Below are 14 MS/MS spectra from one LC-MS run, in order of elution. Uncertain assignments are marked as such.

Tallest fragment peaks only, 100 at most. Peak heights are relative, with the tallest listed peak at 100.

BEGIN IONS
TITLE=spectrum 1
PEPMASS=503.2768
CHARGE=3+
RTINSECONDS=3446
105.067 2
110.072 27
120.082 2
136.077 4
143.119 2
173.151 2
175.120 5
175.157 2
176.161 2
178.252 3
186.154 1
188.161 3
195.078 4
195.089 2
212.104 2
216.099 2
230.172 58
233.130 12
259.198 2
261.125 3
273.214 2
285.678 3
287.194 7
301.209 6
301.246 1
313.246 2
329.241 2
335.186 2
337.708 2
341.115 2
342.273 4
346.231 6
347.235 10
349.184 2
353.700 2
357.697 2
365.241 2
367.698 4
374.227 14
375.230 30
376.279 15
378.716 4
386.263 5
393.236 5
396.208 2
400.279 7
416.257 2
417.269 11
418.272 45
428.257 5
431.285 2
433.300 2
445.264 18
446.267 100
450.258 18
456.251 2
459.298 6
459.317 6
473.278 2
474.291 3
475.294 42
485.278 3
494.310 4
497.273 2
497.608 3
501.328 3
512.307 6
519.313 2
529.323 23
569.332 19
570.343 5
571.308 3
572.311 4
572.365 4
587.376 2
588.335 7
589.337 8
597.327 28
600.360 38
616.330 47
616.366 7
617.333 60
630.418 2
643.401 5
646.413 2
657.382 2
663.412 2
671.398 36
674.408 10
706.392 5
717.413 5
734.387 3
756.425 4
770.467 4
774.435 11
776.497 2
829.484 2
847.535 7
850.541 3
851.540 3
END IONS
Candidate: [TMT6plex]-YGFHGTSH[Oxidation]K[TMT6plex] (confidence 0.75)
Fragment matches: intact tag 230.172, b_3+ 597.327, imm H 110.072, a_3+ 569.332, b_2+ 450.258, y_1+ 376.279, y_5+ 774.435, y_3+ 616.366, y_2-NH3+ 512.307, a_4+ 706.392, y_4+ 717.413, b_1+ 393.236, y_5-H2O++ 378.716, y_5-H2O+ 756.425, imm Y 136.077, b_4++ 367.698, b_4+ 734.387, precursor-H2O+++ isotope 497.608, precursor-H2O+++ 497.273, b_5++ 396.208, imm F 120.082, a_1+ 365.241, y_6++ 456.251

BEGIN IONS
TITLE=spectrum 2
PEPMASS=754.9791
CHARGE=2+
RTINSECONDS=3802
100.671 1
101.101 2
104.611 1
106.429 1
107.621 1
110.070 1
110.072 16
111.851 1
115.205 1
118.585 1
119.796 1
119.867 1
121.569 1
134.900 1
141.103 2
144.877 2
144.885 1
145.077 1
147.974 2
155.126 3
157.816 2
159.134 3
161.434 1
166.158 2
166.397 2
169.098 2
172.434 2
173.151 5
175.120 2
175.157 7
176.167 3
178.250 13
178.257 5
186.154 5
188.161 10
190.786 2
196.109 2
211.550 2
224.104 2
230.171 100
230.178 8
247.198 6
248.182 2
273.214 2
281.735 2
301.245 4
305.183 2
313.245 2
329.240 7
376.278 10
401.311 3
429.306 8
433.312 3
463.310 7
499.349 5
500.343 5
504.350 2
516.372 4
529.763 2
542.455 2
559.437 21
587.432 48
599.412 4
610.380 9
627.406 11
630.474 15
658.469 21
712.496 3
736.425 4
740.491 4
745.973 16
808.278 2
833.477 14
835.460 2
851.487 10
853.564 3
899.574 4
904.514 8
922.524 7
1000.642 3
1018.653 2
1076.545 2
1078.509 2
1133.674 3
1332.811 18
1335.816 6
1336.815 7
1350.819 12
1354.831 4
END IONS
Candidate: [TMT6plex]-K[TMT6plex]AP[Oxidation]QFSK[TMT6plex] (confidence 0.45)
Fragment matches: intact tag 230.171, b_1+ 587.432, a_1+ 559.437, b_2+ 658.469, precursor-H2O++ 745.973, a_2+ 630.474, y_5-H2O+ 833.477, y_1+ 376.278, y_5+ 851.487, y_3+ 610.380, y_6-H2O+ 904.514, y_2+ 463.310, y_6+ 922.524, b_4+ 899.574, b_6+ 1133.674

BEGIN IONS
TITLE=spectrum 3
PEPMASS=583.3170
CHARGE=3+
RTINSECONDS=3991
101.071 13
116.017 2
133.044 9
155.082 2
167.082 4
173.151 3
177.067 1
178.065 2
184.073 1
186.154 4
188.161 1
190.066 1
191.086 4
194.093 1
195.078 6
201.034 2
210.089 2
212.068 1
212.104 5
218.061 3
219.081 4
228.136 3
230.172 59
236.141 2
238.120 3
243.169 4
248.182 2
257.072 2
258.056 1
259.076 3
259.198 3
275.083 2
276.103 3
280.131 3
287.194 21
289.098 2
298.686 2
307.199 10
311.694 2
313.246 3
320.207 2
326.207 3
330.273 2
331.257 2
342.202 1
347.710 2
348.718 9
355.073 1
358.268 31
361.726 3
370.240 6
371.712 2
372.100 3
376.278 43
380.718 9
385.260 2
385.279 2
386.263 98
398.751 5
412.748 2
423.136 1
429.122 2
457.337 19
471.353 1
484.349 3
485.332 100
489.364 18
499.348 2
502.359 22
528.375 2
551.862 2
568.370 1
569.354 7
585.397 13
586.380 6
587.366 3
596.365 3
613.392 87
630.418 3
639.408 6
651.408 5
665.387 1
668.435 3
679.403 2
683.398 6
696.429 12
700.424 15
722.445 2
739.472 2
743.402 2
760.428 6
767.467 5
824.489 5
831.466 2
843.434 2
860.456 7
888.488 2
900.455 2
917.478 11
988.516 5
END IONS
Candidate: [TMT6plex]-GVVQM[Oxidation]AGC[Carbamidomethyl]NN[Ammonia-loss]LK[TMT6plex] (confidence 0.75)
Fragment matches: b_3+ 485.332, b_2+ 386.263, b_4+ 613.392, intact tag 230.172, y_1+ 376.278, a_2+ 358.268, b_1+ 287.194, a_3+ 457.337, y_2+ 489.364, y_4+ 700.424, a_4+ 585.397, imm Q 101.071, b_5-CH4SO+ 696.429, y_6+ 917.478, imm C(cam) 133.044, y_3-NH3+ 569.354, y_5+ 860.456, b_5+ 760.428, y_4-NH3+ 683.398, y_3+ 586.380, y_7+ 988.516, b_6-CH4SO+ 767.467, b_7-CH4SO+ 824.489, M[Oxidation]A-CO internal 191.086, M[Oxidation]A internal 219.081, GC[Carbamidomethyl] internal 218.061, b_4-NH3+ 596.365, VQ internal 228.136, C[Carbamidomethyl]NN[Ammonia-loss] internal 372.100, a_1+ 259.198, QM[Oxidation] internal 276.103, y_5-NH3+ 843.434, b_5-NH3+ 743.402, b_6+ 831.466, y_6-NH3+ 900.455, C[Carbamidomethyl]N internal 275.083, GC[Carbamidomethyl]NN[Ammonia-loss] internal 429.122, b_7+ 888.488, AGC[Carbamidomethyl] internal 289.098, GC[Carbamidomethyl]-CO internal 190.066, y_2-H2O+ 471.353, NN[Ammonia-loss] internal 212.068, y_3-H2O+ 568.370, y_4-NH3++ 342.202, NN[Ammonia-loss]-CO internal 184.073

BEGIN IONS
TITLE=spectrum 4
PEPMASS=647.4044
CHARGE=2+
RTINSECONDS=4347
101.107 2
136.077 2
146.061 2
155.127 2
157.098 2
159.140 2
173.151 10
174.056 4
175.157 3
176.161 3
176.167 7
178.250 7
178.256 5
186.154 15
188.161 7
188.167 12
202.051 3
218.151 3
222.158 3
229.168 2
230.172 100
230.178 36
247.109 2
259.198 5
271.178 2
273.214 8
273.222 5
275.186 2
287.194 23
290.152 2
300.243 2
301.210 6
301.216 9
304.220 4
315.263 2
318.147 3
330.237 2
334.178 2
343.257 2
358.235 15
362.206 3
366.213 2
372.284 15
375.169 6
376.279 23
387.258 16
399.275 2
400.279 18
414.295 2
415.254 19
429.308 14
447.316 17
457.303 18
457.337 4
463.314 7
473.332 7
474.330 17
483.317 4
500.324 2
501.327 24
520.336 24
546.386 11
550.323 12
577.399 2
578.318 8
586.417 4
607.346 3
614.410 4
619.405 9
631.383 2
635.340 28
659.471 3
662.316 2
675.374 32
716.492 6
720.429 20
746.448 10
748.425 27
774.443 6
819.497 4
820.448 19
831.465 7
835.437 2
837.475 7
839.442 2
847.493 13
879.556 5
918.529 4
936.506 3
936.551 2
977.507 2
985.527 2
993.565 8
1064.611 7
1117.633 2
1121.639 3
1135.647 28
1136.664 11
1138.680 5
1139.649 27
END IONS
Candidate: [TMT6plex]-GQYGLVAK[TMT6plex] (confidence 0.99)
From protein: Major membrane immunogen, membrane-anchored lipoprotein (Dhaf_1503, B8FP30); Location: 95-102; Stretches of unproven order: none
Fragment matches: intact tag 230.172, b_4+ 635.340, b_5+ 748.425, y_1+ 376.279, b_1+ 287.194, a_5+ 720.429, b_2+ 415.254, y_2+ 447.316, a_2+ 387.258, y_2-H2O+ 429.308, b_6+ 847.493, a_3+ 550.323, y_3+ 546.386, b_3+ 578.318, y_5+ 716.492, y_6+ 879.556, a_1+ 259.198, b_7+ 918.529, a_6+ 819.497, y_4+ 659.471, a_4+ 607.346, y_4++ 330.237, imm Y 136.077, YGL internal 334.178

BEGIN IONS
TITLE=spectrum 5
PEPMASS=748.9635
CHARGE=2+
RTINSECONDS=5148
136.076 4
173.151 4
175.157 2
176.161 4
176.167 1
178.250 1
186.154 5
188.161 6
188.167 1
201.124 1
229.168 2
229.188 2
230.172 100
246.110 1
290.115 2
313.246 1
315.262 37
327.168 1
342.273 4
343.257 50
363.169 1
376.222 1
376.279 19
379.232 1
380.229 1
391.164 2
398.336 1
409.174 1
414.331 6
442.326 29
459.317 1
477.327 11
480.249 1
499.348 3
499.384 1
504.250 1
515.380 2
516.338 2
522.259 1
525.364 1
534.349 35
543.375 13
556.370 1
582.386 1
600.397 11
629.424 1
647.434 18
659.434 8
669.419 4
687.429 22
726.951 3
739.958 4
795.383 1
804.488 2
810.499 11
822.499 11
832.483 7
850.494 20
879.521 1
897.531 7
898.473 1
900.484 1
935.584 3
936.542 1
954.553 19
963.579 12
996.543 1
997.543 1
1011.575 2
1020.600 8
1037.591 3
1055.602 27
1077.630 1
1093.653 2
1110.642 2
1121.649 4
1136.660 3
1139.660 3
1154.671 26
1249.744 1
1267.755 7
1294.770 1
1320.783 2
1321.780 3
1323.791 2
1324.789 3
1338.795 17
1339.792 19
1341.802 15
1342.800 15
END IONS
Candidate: [TMT6plex]-IVTGSYLGTK[TMT6plex] (confidence 0.99)
From protein: Band 7 protein (Dhaf_3314, B8G2I2); Location: 36-45; Stretches of unproven order: none
Fragment matches: intact tag 230.172, b_1+ 343.257, a_1+ 315.262, y_3+ 534.349, b_2+ 442.326, y_8+ 1055.602, y_9+ 1154.671, b_5+ 687.429, b_6+ 850.494, y_1+ 376.279, y_7+ 954.553, y_4+ 647.434, b_3+ 543.375, b_7+ 963.579, a_6+ 822.499, y_5+ 810.499, b_4+ 600.397, y_2+ 477.327, b_8+ 1020.600, a_5+ 659.434, y_6+ 897.531, b_6-H2O+ 832.483, a_2+ 414.331, b_5-H2O+ 669.419, b_9+ 1121.649, precursor-H2O++ 739.958, imm Y 136.076, y_8-H2O+ 1037.591, y_9-H2O+ 1136.660, a_7+ 935.584, a_3+ 515.380, a_9+ 1093.653, y_3-H2O+ 516.338, b_3-H2O+ 525.364, TGS internal 246.110, b_4-H2O+ 582.386, VT internal 201.124, y_7-H2O+ 936.542, TGSY internal 409.174, y_2-H2O+ 459.317, y_6-H2O+ 879.521, y_4-H2O+ 629.424

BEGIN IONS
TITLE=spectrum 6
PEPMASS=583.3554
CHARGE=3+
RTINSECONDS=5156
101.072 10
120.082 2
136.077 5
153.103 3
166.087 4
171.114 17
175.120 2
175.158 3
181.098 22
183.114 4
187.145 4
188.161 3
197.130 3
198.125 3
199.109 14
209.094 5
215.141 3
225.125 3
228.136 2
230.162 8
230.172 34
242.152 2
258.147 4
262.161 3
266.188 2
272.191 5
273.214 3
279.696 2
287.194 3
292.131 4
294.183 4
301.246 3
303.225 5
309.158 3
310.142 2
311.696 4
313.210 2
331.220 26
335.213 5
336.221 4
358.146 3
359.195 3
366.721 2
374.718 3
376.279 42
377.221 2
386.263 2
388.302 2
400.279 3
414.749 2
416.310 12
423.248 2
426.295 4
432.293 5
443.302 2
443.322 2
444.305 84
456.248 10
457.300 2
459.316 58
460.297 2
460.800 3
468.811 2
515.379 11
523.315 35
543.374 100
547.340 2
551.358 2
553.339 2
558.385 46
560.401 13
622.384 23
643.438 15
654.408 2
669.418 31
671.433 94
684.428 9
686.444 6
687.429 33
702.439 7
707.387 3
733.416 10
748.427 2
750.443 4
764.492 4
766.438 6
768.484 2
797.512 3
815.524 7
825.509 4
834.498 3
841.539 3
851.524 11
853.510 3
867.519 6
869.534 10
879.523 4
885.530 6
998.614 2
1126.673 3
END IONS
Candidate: no peptide assigned

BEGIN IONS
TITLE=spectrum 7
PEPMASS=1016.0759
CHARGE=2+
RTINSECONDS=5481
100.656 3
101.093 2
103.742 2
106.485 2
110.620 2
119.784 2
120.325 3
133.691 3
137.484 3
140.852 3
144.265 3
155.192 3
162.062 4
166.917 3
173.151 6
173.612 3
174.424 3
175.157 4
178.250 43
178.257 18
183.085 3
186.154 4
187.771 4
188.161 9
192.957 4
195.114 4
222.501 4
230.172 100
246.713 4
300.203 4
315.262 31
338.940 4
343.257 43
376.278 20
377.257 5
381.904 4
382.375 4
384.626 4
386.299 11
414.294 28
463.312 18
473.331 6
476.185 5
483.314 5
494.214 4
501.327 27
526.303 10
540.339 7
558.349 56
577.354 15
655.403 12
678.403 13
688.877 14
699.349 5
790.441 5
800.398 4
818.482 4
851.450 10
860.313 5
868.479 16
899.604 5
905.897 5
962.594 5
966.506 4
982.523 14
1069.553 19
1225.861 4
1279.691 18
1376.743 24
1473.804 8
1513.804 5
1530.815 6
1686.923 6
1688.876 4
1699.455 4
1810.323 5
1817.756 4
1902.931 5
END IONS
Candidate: [TMT6plex]-IASGPPPLSNW[Trp->Kynurenin]TNSK[TMT6plex] (confidence 0.90)
From protein: Iron-sulfur cluster binding protein (Dhaf_3260, B8G1M6); Location: 437-451; Stretches of unproven order: P7-L8
Fragment matches: intact tag 230.172, b_4+ 558.349, b_1+ 343.257, a_1+ 315.262, b_2+ 414.294, b_3+ 501.327, y_10+ 1376.743, y_1+ 376.278, y_7+ 1069.553, y_9+ 1279.691, y_2+ 463.312, y_5+ 868.479, y_3+ 577.354, y_6+ 982.523, y_10++ 688.877, y_4+ 678.403, b_5+ 655.403, a_2+ 386.299, y_5-NH3+ 851.450, y_11+ 1473.804, b_4-H2O+ 540.339, a_3+ 473.331, y_12+ 1530.815, y_12-NH3+ 1513.804, b_3-H2O+ 483.314, b_8+ 962.594, PPLSNW[Trp->Kynurenin] internal 699.349, PP internal 195.114

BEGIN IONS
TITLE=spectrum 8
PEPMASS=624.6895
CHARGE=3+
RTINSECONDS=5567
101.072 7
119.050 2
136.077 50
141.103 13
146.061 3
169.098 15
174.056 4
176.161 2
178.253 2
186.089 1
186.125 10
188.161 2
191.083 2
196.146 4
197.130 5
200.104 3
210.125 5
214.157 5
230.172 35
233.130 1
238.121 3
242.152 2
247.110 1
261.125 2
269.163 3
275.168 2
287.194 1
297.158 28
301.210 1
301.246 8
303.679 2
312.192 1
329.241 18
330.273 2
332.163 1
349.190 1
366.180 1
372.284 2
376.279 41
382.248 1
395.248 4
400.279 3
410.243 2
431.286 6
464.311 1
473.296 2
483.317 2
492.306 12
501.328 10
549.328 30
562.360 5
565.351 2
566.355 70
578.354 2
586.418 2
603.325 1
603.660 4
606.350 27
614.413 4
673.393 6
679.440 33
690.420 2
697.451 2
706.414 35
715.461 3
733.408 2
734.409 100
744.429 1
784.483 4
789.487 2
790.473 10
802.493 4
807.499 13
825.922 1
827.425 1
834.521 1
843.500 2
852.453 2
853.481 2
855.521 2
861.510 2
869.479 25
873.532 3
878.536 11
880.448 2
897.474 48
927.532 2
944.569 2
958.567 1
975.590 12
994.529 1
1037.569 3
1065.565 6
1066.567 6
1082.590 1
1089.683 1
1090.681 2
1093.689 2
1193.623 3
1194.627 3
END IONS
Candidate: [TMT6plex]-VYGGQYPAQIW[Trp->Kynurenin]K[TMT6plex] (confidence 0.90)
From protein: Penicillin-binding protein 1A (Dhaf_0235, B8G0N4); Location: 634-645; Stretches of unproven order: none
Fragment matches: b_5+ 734.409, y_2+ 566.355, imm Y 136.077, b_6+ 897.474, y_1+ 376.279, a_5+ 706.414, intact tag 230.172, y_3+ 679.440, b_3+ 549.328, PAQ internal 297.158, b_4+ 606.350, a_6+ 869.479, b_1+ 329.241, PA internal 169.098, y_4+ 807.499, PA-CO internal 141.103, b_2+ 492.306, y_6+ 975.590, y_5+ 878.536, y_4-NH3+ 790.473, a_1+ 301.246, imm Q 101.072, b_8+ isotope 1066.567, b_8+ 1065.565, QI-CO internal 214.157, AQ internal 200.104, a_8+ 1037.569, b_9+ isotope 1194.627, b_9+ 1193.623, YP internal 261.125, a_4+ 578.354, b_6-NH3+ 880.448, PAQI internal 410.243, y_5-NH3+ 861.510, y_4-H2O+ 789.487, y_2-NH3++ 275.168, QI internal 242.152, a_2+ 464.311, YPA internal 332.163, GQ internal 186.089, b_7+ 994.529, YP-CO internal 233.130, y_6-NH3+ 958.567

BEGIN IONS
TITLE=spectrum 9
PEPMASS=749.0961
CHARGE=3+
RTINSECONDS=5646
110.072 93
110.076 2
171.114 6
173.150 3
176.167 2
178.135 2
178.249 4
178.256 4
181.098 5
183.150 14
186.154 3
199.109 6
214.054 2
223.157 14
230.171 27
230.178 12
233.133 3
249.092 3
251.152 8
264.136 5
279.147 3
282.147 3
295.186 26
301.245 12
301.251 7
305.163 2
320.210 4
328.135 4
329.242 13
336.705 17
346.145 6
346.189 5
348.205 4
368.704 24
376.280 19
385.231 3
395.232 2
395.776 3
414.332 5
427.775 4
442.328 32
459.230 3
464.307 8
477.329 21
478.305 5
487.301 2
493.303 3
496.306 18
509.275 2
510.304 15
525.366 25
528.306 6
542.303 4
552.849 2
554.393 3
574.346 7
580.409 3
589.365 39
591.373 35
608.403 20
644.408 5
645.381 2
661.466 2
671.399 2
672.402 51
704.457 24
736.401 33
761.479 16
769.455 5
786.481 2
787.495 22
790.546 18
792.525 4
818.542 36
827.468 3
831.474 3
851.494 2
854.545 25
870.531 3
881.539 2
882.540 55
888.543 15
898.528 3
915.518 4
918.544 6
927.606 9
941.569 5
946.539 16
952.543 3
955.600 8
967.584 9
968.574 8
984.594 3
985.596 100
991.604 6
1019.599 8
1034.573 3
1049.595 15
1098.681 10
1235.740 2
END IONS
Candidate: [TMT6plex]-VLMM[Dioxidation]PLHLPTM[Oxidation]LNTK[TMT6plex] (confidence 0.60); alternatively [TMT6plex]-VLM[Dioxidation]MPLHLPTM[Oxidation]LNTK[TMT6plex] (confidence 0.30)
Positional isomers that this scan does not fully resolve.
From protein: Uroporphyrinogen decarboxylase (URO-D) domain-containing protein (Dhaf_0721, B8FVZ9); Location: 241-255
Fragment matches (top candidate): y_7-CH4SO+ 985.596, imm H 110.072, y_3+ 591.373, b_4+ 736.401, b_2+ 442.328, intact tag 230.171, y_4+ 704.457, y_5-CH4SO+ 787.495, y_2+ 477.329, y_1+ 376.280, b_6+ 946.539, y_7+ 1049.595, y_6-CH4SO+ 888.543, b_1+ 329.242, a_1+ 301.245, y_8-CH4SO+ 1098.681, y_3-NH3+ 574.346, PTM[Oxidation] internal 346.145, a_6+ 918.544, a_2+ 414.332, b_7++ 542.303, PTM[Oxidation]-H2O internal 328.135, PLH internal 348.205, y_6+ 952.543, LPTM[Oxidation] internal 459.230, y_5+ 851.494, y_9-CH4SO+ 1235.740

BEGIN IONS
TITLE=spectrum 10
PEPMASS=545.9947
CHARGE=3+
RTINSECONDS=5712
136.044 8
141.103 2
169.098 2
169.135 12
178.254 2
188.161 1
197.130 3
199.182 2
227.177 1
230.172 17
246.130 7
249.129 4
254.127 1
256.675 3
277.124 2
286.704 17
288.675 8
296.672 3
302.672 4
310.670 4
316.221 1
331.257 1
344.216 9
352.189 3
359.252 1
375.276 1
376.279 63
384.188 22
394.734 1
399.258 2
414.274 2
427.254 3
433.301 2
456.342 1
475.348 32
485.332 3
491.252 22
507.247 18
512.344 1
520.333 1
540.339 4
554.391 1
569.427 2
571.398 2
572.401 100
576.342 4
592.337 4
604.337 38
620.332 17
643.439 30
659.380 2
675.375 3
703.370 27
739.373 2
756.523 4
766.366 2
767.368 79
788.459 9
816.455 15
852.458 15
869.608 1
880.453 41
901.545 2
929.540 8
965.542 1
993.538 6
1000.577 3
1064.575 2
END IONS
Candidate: [TMT6plex]-NM[Oxidation]IM[Dioxidation]ILAPVK[TMT6plex] (confidence 0.90)
From protein: Translation initiation factor IF-3 (infC, B8FZK0); Location: 187-196; Stretches of unproven order: none
Fragment matches: y_3+ 572.401, b_4+ 767.368, y_1+ 376.279, b_5+ 880.453, b_3+ 604.337, y_2+ 475.348, y_4+ 643.439, b_4-CH4SO+ 703.370, b_2+ 491.252, y_3++ 286.704, intact tag 230.172, a_5+ 852.458, b_5-CH4SO+ 816.455, PV-CO internal 169.135, b_1+ 344.216, b_6-CH4SO+ 929.540, b_6+ 993.538, IM[Dioxidation]-CO internal 249.129, b_3-CH4SO+ 540.339, a_3+ 576.342, y_5+ 756.523, b_7-CH4SO+ 1000.577, b_2-CH4SO+ 427.254, PV internal 197.130, AP-CO internal 141.103, b_7+ 1064.575, a_4+ 739.373, AP internal 169.098, IM[Dioxidation] internal 277.124, IL-CO internal 199.182, y_1-NH3+ 359.252, a_1+ 316.221, IL internal 227.177, y_3-H2O+ 554.391, y_6+ 869.608, a_6+ 965.542

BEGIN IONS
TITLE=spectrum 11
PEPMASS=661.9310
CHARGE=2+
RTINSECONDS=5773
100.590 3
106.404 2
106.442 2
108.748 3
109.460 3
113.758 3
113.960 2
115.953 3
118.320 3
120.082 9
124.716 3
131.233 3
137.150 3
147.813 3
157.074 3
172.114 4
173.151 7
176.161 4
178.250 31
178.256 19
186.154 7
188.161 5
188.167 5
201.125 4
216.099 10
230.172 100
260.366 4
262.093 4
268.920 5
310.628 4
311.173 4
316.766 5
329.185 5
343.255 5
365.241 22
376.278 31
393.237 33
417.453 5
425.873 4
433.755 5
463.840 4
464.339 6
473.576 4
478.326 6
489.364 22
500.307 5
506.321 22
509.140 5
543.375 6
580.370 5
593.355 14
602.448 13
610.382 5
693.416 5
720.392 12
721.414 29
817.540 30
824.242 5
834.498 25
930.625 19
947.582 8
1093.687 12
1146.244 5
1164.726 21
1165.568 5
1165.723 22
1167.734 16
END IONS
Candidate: [TMT6plex]-YISQLLK[TMT6plex] (confidence 0.98)
From protein: Type I restriction enzyme endonuclease subunit (Dhaf_3955, B8FSI0); Location: 886-892; Stretches of unproven order: none
Fragment matches: intact tag 230.172, b_1+ 393.237, y_1+ 376.278, y_5+ 817.540, b_4+ 721.414, b_5+ 834.498, y_2+ 489.364, a_1+ 365.241, b_2+ 506.321, y_6+ 930.625, b_3+ 593.355, y_3+ 602.448, b_6+ 947.582, a_2+ 478.326, ISQ internal 329.185, a_4+ 693.416, ISQ-H2O internal 311.173

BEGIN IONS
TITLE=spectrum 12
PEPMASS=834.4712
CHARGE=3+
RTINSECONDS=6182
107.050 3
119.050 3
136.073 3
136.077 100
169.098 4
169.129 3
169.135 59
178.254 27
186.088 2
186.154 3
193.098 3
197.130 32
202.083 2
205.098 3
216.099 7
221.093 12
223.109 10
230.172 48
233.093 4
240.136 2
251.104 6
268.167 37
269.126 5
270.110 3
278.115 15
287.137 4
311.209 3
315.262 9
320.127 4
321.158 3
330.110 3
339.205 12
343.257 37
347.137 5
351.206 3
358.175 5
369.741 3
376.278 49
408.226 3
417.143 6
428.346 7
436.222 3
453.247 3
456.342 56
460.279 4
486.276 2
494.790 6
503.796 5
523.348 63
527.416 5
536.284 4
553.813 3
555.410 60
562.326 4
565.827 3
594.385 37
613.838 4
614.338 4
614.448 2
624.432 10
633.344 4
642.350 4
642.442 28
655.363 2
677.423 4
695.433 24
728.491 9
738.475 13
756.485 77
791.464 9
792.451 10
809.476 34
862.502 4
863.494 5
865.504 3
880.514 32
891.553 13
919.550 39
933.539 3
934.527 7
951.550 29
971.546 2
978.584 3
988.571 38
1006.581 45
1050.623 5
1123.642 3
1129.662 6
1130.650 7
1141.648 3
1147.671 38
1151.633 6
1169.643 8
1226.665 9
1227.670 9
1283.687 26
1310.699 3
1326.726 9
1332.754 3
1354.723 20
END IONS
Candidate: [TMT6plex]-LIVSNYSYGGAPVAANTAFK[TMT6plex] (confidence 0.99)
From protein: S-layer domain protein (Dhaf_0491, B8FU09); Location: 538-557; Stretches of unproven order: none
Fragment matches: imm Y 136.077, b_5+ 756.485, y_2+ 523.348, b_3+ 555.410, PV-CO internal 169.135, b_2+ 456.342, y_1+ 376.278, intact tag 230.172, b_7+ 1006.581, b_6+ 919.550, b_7-H2O+ 988.571, y_9+ 1147.671, APV internal 268.167, y_3+ 594.385, b_1+ 343.257, y_5+ 809.476, PV internal 197.130, y_6+ 880.514, y_7+ 951.550, b_4+ 642.442, b_10+ 1283.687, y_4+ 695.433, b_11+ 1354.723, NY internal 278.115, a_6+ 891.553, b_5-H2O+ 738.475, APVA internal 339.205, YG internal 221.093, YS-CO internal 223.109, y_5-NH3+ 792.451, b_4-H2O+ 624.432, b_9+ isotope 1227.670, a_1+ 315.262, b_9+ 1226.665, a_11+ 1326.726, a_5+ 728.491, y_5-H2O+ 791.464, b_8+ 1169.643, a_2+ 428.346, y_9-NH3+ 1130.650, y_7-NH3+ 934.527, NT internal 216.099, b_8-H2O+ 1151.633, y_9-H2O+ 1129.662, YS internal 251.104, y_8+ 1050.623, AANT internal 358.175, y_6-NH3+ 863.494, ANT-H2O internal 269.126, a_3+ 527.416, AP internal 169.098, YS-H2O internal 233.093, y_6-H2O+ 862.502, ANT internal 287.137, y_4-H2O+ 677.423, a_8+ 1141.648, y_12+ 1332.754, a_7+ 978.584, PVAAN internal 453.247, y_9-NH3++ 565.827, y_7-H2O+ 933.539, YG-CO internal 193.098, AN internal 186.088, a_4+ 614.448, SN internal 202.083

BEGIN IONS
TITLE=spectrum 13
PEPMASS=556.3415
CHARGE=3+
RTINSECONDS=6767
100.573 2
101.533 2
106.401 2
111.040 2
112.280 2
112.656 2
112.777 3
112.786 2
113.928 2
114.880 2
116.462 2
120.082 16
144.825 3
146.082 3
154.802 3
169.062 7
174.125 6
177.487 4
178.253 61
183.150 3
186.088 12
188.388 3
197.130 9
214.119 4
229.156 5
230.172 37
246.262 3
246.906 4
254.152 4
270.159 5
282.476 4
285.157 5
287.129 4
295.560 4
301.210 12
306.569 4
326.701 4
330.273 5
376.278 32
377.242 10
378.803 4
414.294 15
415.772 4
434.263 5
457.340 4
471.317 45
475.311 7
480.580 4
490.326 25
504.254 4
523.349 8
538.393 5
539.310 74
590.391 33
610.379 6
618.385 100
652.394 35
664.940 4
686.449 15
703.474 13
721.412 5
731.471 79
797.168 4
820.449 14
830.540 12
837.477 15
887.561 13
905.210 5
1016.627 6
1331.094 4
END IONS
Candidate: [TMT6plex]-AIGFLVGQIM[Dioxidation]K[TMT6plex] (confidence 0.90)
From protein: Aspartyl/glutamyl-tRNA(Asn/Gln) amidotransferase subunit B (gatB, B8FP47); Location: 452-462; Stretches of unproven order: none
Fragment matches: b_4+ 618.385, b_5+ 731.471, y_2+ 539.310, b_3+ 471.317, intact tag 230.172, y_3+ 652.394, a_4+ 590.391, y_1+ 376.278, imm F 120.082, y_5+ 837.477, b_2+ 414.294, y_5-NH3+ 820.449, b_7+ 887.561, a_5+ 703.474, b_6+ 830.540, GQ internal 186.088, b_1+ 301.210, y_2++ 270.159, VGQ internal 285.157, y_3++ 326.701

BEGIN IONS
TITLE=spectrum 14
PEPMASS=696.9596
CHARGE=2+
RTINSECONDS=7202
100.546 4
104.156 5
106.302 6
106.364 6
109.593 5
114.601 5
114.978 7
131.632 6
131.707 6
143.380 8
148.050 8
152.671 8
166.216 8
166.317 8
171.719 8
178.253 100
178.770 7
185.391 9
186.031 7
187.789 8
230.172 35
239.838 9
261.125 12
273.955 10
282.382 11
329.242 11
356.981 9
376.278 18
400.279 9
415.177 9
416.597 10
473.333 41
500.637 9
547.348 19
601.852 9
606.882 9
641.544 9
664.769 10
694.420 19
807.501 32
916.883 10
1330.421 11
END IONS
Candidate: [TMT6plex]-VAFFLIPK[TMT6plex] (confidence 0.99)
From protein: CBS domain containing protein (Dhaf_3340, B8G2K8); Location: 3-10; Stretches of unproven order: none
Fragment matches: y_2+ 473.333, intact tag 230.172, b_5+ 807.501, b_4+ 694.420, b_3+ 547.348, y_1+ 376.278, b_1+ 329.242, b_2+ 400.279

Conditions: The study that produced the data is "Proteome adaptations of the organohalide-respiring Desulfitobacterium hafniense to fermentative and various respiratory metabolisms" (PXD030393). This sample is of Desulfitobacterium hafniense DCB-2 origin. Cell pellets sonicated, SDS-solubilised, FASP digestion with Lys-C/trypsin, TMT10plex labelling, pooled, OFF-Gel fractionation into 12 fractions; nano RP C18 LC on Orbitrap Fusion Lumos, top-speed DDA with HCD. Recorded for this sample: strain: DCB-2; material: cells; extract: OFF-Gel peptide fraction; fraction: 12. Digested with trypsin. The peptide ions were fragmented by HCD; the mass spectrometer was Orbitrap Fusion Lumos.